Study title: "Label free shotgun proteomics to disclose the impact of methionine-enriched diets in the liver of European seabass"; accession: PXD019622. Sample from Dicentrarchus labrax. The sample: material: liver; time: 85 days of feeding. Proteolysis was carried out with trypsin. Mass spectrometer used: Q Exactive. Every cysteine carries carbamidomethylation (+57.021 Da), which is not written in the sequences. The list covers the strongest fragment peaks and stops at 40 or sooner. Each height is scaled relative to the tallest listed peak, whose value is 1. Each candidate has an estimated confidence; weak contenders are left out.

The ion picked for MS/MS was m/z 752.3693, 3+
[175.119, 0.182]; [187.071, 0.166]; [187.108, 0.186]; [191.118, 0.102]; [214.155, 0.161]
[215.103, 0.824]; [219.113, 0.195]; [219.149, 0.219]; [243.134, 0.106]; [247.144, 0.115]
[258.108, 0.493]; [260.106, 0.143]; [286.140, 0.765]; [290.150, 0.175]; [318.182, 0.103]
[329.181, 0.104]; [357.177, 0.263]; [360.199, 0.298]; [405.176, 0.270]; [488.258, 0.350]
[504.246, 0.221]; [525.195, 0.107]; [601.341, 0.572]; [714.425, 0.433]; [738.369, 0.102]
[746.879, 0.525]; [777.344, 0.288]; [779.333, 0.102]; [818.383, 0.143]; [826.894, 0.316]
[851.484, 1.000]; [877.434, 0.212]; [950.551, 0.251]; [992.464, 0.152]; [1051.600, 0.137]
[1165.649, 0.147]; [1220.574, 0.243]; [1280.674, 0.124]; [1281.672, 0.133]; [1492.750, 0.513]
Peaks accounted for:
ion	m/z
y1 +R	175.119
y3 +GQ	360.199
y4 +Q	488.258
y5 +I	601.341
y6 +I	714.425
y7 +H	851.484
y8 +V	950.551
y9 +T	1051.600
y10 +N	1165.649
y11 +D	1280.674
y13 +PD	1492.750
y13^2+	746.879
y14^2+ +C	826.894
b2 +VD	215.103
b3 +A	286.140
b4 +A	357.177
b5 +F	504.246
y13-17^2+	738.369
y14-17^2+	818.383
a2	187.108
a4	329.181
internal-DA	187.071
internal-AF-28	191.118
internal-AF	219.113
internal-FV-28	219.149
internal-FV	247.144
internal-DAA	258.108
internal-VC	260.106
internal-AAF	290.150
internal-AFV	318.182
internal-DAAF	405.176
y11 13C	1281.672
Top hit: VDAAFVCPDDNTVHIIQGQR
Match confidence: 99%
Chemical formula: C96H151N29O32S | Calculated monoisotopic mass: 2254.0801 Da | Intensity explained: 87% | Bonds covered: 16 of 19 | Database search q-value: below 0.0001 | Observed mass: 2254.086 Da